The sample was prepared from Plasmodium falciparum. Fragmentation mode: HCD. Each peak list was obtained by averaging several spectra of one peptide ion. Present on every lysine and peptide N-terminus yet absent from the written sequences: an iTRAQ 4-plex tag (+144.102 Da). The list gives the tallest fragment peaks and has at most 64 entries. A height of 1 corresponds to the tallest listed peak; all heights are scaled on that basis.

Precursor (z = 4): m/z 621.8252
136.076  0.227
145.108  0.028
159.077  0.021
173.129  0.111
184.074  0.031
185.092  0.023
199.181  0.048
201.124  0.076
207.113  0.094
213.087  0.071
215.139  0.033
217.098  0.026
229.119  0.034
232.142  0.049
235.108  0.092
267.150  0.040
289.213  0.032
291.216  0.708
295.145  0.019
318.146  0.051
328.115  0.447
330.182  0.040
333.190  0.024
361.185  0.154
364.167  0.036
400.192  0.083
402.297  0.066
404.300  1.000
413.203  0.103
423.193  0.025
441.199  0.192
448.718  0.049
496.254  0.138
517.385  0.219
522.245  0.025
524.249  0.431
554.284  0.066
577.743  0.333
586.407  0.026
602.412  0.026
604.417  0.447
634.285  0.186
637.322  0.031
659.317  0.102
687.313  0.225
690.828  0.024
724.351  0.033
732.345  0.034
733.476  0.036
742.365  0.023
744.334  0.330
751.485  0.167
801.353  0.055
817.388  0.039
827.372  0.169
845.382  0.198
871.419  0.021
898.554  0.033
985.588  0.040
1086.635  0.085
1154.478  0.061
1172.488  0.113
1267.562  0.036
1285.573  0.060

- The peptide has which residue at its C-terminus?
  K, lysine.

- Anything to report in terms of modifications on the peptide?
  No, nothing to report.

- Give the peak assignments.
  {"y1": 291.216, "y2": 404.300, "y3": 517.385, "y4": 604.417, "y5": 751.485, "y6": 898.554, "y7": 985.588, "y8": 1086.635, "b1": 232.142, "b2": 361.185, "b3": 524.249, "b4": 687.313, "b5": 744.334, "b6": 845.382, "b9": 1172.488, "b10": 1285.573, "y4-H2O": 586.407, "y5-H2O": 733.476, "b6-H2O": 827.372, "b9-H2O": 1154.478, "b10-H2O": 1267.562, "a2": 333.190, "a3": 496.254, "a4": 659.317, "a6": 817.388, "internal GT": 159.077, "internal SI-CO": 173.129, "internal PD-CO": 185.092, "internal SI": 201.124, "internal SF-CO": 207.113, "internal PD": 213.087, "internal IT": 215.139, "internal SF-H2O": 217.098, "internal DL": 229.119, "internal SF": 235.108, "internal FF-CO": 267.150, "internal FF": 295.145, "internal PDD": 328.115, "internal PDDL": 441.199, "internal PDDLI": 554.284, "immonium Y": 136.076, "cleaved tag": 145.108}

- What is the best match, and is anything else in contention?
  {"SEYYGTPDDLITSFFSIIK": 0.99}

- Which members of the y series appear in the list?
  y1, y2, y3, y4, y5, y6, y7 and y8.

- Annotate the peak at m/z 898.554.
  What appears at m/z 898.554 is y6, namely the last 6 residues (FFSIIK), charge 1+.

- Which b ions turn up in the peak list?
  b1, b2, b3, b4, b5, b6, b9 and b10.